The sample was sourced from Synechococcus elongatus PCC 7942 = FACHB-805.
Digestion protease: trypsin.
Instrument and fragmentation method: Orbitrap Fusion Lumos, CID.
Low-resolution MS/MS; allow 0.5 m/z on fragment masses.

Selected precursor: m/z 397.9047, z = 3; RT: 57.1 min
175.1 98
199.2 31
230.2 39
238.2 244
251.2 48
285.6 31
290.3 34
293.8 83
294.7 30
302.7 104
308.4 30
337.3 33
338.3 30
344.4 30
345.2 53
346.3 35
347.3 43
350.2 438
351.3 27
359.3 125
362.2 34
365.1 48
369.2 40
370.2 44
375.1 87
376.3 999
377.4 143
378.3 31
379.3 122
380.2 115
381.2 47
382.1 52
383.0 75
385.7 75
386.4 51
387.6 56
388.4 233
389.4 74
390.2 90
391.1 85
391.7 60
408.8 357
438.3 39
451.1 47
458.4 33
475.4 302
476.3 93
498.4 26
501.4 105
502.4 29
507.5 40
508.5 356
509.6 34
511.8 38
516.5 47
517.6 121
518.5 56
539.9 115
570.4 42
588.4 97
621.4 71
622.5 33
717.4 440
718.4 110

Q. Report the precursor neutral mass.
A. Evaluating 3 × (m/z − 1.00728) gives 1190.692 Da.

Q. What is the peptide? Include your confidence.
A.
1. (tmt)-GDVSEVK(tmt), probability 98%

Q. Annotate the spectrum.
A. 238.2: y2^2+, 302.7: y3^2+, 350.2: b5-18^2+, 359.3: b5^2+ or y1-17, 376.3: y1, 377.4: y1 13C, 408.8: b6^2+, 475.4: y2, 476.3: y2 13C, 501.4: b3, 502.4: b3 13C, 588.4: b4, 717.4: b5, 718.4: b5 13C

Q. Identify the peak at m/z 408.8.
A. Peak m/z 408.8 -> b6^2+: the first 6 residues (GDVSEV), charge 2+.

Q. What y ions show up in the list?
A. y1, y2 and y3.

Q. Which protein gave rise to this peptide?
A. Carboxysome shell protein CcmK4 (ccmK4, Q31RK2), residues 49 to 55.

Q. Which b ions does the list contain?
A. b3, b4, b5 and b6.